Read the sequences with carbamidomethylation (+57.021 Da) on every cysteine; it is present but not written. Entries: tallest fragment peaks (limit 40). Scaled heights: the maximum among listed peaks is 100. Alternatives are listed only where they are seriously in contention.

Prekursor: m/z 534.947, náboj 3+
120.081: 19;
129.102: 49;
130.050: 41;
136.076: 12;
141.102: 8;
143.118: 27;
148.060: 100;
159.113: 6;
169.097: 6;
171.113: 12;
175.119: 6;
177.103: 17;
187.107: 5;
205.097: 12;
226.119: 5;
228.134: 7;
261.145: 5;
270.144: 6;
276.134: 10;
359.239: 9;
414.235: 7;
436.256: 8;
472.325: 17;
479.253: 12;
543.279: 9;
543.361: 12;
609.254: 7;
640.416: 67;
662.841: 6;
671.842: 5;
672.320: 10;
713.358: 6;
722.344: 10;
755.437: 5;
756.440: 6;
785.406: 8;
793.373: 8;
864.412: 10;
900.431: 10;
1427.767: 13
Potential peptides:
1) GIKDEELDKSVAGLE [0.99]
Modifications: none
Chemical formula: C68H115N17O27
Bond coverage: 8 of 14
Source protein: Uncharacterized protein (NEMVEDRAFT_v1g248130, A7SYQ0)
Species: Nematostella vectensis
Peak annotations: y1-H2O (130.05), b3-H2O^2 (141.10), a2 (143.12), y1 (148.06), int SV-CO (159.11), int SV-H2O (169.10), b2 (171.11), int SV (187.11), int VAG (228.13), y2 (261.15), b4 (414.24), b5 (543.28), b13-H2O^2 (662.84), b13^2 (671.84), b6 (672.32), b7 (785.41), b8 (900.43)

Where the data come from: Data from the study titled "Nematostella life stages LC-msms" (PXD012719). Sample species: Nematostella vectensis. Enzyme used for proteolysis: trypsin. The instrument was Q Exactive. Multiply charged fragments may be listed at their singly charged m/z, since the data were charge-deconvoluted.